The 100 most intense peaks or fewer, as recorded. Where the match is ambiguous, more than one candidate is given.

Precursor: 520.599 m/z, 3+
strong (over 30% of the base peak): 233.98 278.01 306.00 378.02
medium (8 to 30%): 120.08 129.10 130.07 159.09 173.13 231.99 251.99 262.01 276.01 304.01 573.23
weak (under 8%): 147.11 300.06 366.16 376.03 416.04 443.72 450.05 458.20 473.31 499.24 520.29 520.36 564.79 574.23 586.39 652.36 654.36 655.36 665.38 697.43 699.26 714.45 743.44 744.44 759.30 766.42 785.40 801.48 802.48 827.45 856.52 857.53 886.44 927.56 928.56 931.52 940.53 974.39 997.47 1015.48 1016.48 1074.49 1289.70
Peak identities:
129.10,y1-H2O
147.11,y1
159.09,imm. W
458.20,b4
473.31,y4
573.23,b5
574.23,b5 13C
586.39,y5
697.43,y6-NH3
714.45,y6
759.30,b6
801.48,y7
802.48,y7 13C
974.39,b8
Peptide call: REGDDWSQLNVLK
Estimated confidence: fairly confident
PTMs: none
Chemical formula: C67H106N20O23
Calculated monoisotopic mass: 1558.7740 Da
Share of listed intensity explained: 12%
Bond coverage: 7 of 12
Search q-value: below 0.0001
Source protein: Sodium channel modifier 1 (Scnm1, Q8K136)
Measured neutral mass: 1558.775 Da

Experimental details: Sample: Mus musculus. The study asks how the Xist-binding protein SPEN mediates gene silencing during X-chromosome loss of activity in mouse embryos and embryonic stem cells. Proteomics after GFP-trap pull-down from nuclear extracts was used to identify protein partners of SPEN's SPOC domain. Conditions of this sample: material: nuclear extract; extract: GFP-trap immunoprecipitate. Protein digestion was performed with trypsin. Tandem mass spectra were obtained on Q Exactive HF-X by means of HCD fragmentation.